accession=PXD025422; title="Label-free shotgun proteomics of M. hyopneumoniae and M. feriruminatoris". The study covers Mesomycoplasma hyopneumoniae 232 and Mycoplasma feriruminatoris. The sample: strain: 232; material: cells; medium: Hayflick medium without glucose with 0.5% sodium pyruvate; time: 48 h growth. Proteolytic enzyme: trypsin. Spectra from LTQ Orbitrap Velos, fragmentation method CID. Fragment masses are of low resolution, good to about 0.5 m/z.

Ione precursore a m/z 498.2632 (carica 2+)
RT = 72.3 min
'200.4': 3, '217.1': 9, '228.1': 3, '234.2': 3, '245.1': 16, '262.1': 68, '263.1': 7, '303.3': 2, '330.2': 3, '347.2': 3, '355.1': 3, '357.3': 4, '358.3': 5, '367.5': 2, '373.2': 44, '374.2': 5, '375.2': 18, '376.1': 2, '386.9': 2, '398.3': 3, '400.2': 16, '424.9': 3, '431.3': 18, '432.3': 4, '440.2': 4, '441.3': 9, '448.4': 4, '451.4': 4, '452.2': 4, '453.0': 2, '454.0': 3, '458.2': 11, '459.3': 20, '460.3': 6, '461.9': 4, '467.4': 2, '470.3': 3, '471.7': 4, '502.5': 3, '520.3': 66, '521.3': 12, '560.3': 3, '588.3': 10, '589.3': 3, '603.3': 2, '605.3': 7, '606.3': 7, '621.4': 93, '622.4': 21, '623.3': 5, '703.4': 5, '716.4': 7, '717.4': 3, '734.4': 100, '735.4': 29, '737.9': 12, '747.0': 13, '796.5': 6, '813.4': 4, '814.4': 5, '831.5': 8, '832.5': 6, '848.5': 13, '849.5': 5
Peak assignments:
373.2 → y3 +PEK
520.3 → y4 +F
621.4 → y5 +T
734.4 → y6 +L
848.5 → y7 +N
262.1 → b2 +FN
375.2 → b3 +L
603.3 → y5-H2O
716.4 → y6-H2O
245.1 → b2-NH3
357.3 → b3-H2O
358.3 → b3-NH3
458.2 → b4-H2O
459.3 → b4-NH3
605.3 → b5-H2O
606.3 → b5-NH3
703.4 → b6-NH3
234.2 → a2
347.2 → a3
374.2 → y3 13C
376.1 → b3 13C
460.3 → b4-NH3 13C
521.3 → y4 13C
622.4 → y5 13C
735.4 → y6 13C
Suggested sequence: FNLTFPEK (99%)
PTMs: none
Molecular formula: C48H70N10O13
Monoisotopic mass: 994.5124 Da
Mass error: -0.5 ppm
Share of listed intensity explained: 73%
Bonds covered: 5 of 7
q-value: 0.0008
Protein: P95 outer membrane protein (P95, Q601C2)
Residues: 524-531
Neutral mass: 994.512 Da
Residues whose order the peaks leave open: P6-K8